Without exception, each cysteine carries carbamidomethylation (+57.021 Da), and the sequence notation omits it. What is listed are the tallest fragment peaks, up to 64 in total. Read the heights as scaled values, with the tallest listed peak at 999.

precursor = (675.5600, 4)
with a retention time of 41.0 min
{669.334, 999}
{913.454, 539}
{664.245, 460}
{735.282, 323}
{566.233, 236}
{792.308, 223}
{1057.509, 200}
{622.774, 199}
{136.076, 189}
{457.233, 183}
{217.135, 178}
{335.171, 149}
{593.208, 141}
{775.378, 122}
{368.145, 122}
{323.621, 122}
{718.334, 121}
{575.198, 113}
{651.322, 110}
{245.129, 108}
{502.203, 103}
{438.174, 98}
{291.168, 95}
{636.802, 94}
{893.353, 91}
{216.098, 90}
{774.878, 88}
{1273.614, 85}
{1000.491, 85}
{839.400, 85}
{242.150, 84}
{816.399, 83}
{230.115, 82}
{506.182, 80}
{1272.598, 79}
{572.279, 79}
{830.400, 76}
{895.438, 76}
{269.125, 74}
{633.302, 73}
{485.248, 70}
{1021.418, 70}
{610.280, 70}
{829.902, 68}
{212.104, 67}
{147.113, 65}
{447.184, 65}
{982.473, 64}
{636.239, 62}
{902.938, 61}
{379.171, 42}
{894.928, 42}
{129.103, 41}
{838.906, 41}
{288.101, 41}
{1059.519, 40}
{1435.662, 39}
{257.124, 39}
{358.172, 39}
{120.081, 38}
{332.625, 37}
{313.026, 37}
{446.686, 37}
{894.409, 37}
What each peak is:
147.113  y1 +K
291.168  y3 +SG
485.248  y5 +GH
572.279  y6 +S
669.334  y7 +P
335.171  y7++
816.399  y8 +F
913.454  y9 +P
457.233  y9++
1000.491  y10 +S
1057.509  y11 +G
1272.598  y13 +SQ
636.802  y13++
1435.662  y14 +Y
718.334  y14++
774.878  y15++ +I
838.906  y16++ +Q
902.938  y17++ +Q
129.103  y1-H2O
651.322  y7-H2O
895.438  y9-H2O
982.473  y10-H2O
829.902  y16-H2O++
830.400  y16-NH3++
212.104  internal-TQ-H2O
216.098  internal-SQ
217.135  internal-PF-CO
230.115  internal-TQ
242.150  internal-QI
245.129  internal-PF
257.124  internal-QQ
358.172  internal-TQQ
379.171  internal-PSGH
120.081  immonium F
136.076  immonium Y
775.378  y15++ isotope
Peptide call: MMSSASAAGTQQIYSQGSPFPSGHSGK [99%]
Mods: none; Theoretical neutral mass: 2698.2115 Da; Mass error: -0.2 ppm; Explained intensity: 59%; Backbone bonds with an ion: 14 of 26; From protein: Aryl hydrocarbon receptor nuclear translocator 2 (ARNT2, Q9HBZ2); Residues: 509-535; Taxon: Homo sapiens; Measured neutral mass: 2698.211 Da; Order not shown by the fragments: M1-T10, S15-Q16, G23-H24, S25-G26

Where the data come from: Organism of origin: Homo sapiens. Cleaved with trypsin. Dissociation method: HCD.